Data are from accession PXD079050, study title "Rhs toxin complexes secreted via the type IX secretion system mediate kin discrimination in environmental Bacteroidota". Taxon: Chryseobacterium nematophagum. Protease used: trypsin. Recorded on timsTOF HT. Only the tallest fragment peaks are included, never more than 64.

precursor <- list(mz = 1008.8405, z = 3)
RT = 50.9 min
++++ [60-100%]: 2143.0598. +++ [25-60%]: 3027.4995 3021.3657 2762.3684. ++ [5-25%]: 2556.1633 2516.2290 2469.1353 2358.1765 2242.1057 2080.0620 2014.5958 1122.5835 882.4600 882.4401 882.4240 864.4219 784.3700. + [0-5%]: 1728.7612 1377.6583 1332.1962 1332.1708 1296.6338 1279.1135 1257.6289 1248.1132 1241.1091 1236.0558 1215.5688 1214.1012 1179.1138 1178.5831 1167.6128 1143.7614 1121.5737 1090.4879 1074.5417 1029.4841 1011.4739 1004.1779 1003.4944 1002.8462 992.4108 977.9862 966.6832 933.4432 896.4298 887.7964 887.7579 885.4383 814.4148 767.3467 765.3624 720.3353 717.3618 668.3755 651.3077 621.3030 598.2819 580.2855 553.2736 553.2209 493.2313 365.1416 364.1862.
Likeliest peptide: YVTFSANVPTGDVDYLM(ox)VRPM(ox)GTFAIK
Match confidence: good
Modifications: oxidation on M17 and oxidation on M21
Chemical formula: C137H210N32O41S2
Bonds covered: 8 of 26
Source protein: T9SS C-terminal target domain-containing protein (D1632_04700, A0A3M7LCL1)
Position in protein: 341-367
Measured neutral mass: 3023.500 Da
Stretches of unproven order: Y1-V2, P9-P20, M21-K27
Interpreted peaks: y19 (2143.0598); y20++ (1121.5737); y21++ (1178.5831); y22++ (1214.1012); y23++ (1257.6289); y25 (2762.3684); b3 (364.1862); b5 (598.2819); b8 (882.4401); b20 (2242.1057); b5-H2O (580.2855); b6-H2O (651.3077); b7-H2O (765.3624); b8-H2O (864.4219); p-H2O+++ (1002.8462)